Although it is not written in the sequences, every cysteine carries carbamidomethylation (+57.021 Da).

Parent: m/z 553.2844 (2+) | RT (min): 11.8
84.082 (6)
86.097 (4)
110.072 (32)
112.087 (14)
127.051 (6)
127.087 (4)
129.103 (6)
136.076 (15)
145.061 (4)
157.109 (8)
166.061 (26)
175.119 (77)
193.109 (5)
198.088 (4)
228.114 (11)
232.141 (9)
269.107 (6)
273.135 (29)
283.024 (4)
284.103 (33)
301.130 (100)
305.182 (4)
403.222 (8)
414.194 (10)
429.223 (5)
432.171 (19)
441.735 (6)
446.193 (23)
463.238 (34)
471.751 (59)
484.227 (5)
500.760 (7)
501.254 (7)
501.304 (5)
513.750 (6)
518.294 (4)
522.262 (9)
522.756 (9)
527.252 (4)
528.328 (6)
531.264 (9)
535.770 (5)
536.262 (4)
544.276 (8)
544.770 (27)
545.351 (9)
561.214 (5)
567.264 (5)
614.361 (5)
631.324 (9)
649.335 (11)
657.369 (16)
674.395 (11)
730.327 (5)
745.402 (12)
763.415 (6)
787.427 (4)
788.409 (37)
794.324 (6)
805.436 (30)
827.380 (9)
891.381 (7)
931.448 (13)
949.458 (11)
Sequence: YHMETIRR
ID confidence: 99%
Modified residues: none; Elemental formula: C47H76N16O13S; Calculated monoisotopic mass: 1104.5498 Da; Error: +4.0 ppm; Intensity explained: 64%; Backbone bonds with an ion: 5 of 7; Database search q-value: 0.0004; Protein's organism: Candidatus Nitrospira; Precursor neutral mass: 1104.554 Da
Peaks accounted for:
84.082 (6) <?>
86.097 (4) <Imm-L/I>
110.072 (32) <Imm-H>
112.087 (14) <Imm-R-NH3>
127.051 (6) <?>
127.087 (4) <?>
129.103 (6) <?>
136.076 (15) <Imm-Y>
145.061 (4) <?>
157.109 (8) <y1-H2O>
166.061 (26) <?>
175.119 (77) <y1>
193.109 (5) <?>
198.088 (4) <?>
228.114 (11) <?>
232.141 (9) <?>
269.107 (6) <HM internal>
273.135 (29) <a2>
283.024 (4) <?>
284.103 (33) <?>
301.130 (100) <b2>
305.182 (4) <?>
403.222 (8) <y6++>
414.194 (10) <?>
429.223 (5) <?>
432.171 (19) <b3>
441.735 (6) <?>
446.193 (23) <?>
463.238 (34) <y7-NH3++>
471.751 (59) <y7++>
484.227 (5) <?>
500.760 (7) <?>
501.254 (7) <?>
501.304 (5) <?>
513.750 (6) <?>
518.294 (4) <?>
522.262 (9) <?>
522.756 (9) <?>
527.252 (4) <?>
528.328 (6) <y4-NH3>
531.264 (9) <?>
535.770 (5) <?>
536.262 (4) <?>
544.276 (8) <precursor-H2O++>
544.770 (27) <precursor-NH3++>
545.351 (9) <y4>
561.214 (5) <b4>
567.264 (5) <?>
614.361 (5) <?>
631.324 (9) <?>
649.335 (11) <?>
657.369 (16) <y5-NH3>
674.395 (11) <y5>
730.327 (5) <?>
745.402 (12) <?>
763.415 (6) <?>
787.427 (4) <y6-H2O>
788.409 (37) <y6-NH3>
794.324 (6) <?>
805.436 (30) <y6>
827.380 (9) <?>
891.381 (7) <?>
931.448 (13) <b7>
949.458 (11) <?>

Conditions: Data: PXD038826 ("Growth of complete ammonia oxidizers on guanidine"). This sample is of Candidatus Nitrospira inopinata origin. enzyme=trypsin. Instrument used: Q Exactive HF. Fragmentation used: HCD.